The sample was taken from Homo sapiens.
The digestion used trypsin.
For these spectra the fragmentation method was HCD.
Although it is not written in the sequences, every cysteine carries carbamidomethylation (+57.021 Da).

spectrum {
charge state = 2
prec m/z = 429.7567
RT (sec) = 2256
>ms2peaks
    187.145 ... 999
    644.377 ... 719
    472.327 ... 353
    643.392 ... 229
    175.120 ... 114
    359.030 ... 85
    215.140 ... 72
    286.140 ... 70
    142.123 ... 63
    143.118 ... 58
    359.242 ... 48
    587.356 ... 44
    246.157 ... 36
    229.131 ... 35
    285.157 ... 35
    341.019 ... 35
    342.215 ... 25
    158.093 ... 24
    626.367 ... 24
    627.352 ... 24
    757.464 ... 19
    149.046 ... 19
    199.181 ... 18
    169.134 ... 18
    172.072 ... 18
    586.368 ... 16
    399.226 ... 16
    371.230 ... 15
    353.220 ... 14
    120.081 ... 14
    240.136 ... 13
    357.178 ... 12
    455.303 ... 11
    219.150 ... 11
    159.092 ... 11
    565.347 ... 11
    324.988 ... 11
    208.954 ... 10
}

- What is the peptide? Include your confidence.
  * TIGN[Deamidated]LIAR | 99%

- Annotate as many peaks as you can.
  y1-NH3 158.09
y1 175.12
a2 187.15
b2 215.14
y2-NH3 229.13
y2 246.16
int. IGN[Deamidated] 286.14
y3-NH3 342.22
y3 359.24
int. IGN[Deamidated]L 399.23
y4-NH3 455.30
y4 472.33
y5 587.36
y6-NH3 627.35
y6 644.38
y7 757.46